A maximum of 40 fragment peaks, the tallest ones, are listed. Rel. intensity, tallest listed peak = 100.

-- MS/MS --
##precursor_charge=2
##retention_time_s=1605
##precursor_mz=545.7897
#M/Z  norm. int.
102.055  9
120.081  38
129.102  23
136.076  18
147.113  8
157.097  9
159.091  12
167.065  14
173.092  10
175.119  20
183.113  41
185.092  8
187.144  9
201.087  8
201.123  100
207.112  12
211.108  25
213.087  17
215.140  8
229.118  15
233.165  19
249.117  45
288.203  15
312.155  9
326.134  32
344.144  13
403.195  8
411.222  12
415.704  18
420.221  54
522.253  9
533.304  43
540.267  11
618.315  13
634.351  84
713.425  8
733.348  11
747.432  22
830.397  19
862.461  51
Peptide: EVDITIGSTR
Match confidence: 99%
Other contenders: none close
Mods: none; Molecular formula: C45H79N13O18; Bonds covered: 6 of 9; Source protein: Inter-alpha-trypsin inhibitor heavy chain H3 isoform X1 (LOC106583443, A0A1S3P657); Order not shown by the fragments: E1-V2, G7-T9
Fragment annotation: 102.055 = a1+; 175.119 = y1+; 187.144 = int. IT-CO; 201.123 = a2+; 211.108 = b2-H2O+; 215.140 = int. IT; 229.118 = b2+; 326.134 = b3-H2O+; 344.144 = b3+; 403.195 = y4-NH3+; 420.221 = y4+; 533.304 = y5+; 540.267 = b5-H2O+; 634.351 = y6+; 747.432 = y7+; 862.461 = y8+

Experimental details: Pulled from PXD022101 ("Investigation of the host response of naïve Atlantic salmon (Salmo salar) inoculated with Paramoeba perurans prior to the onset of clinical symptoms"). Sample: Salmo salar. Experimental condition: material: blood serum. The sample was digested using trypsin. Instrument used: Q Exactive. Fragmentation used: HCD.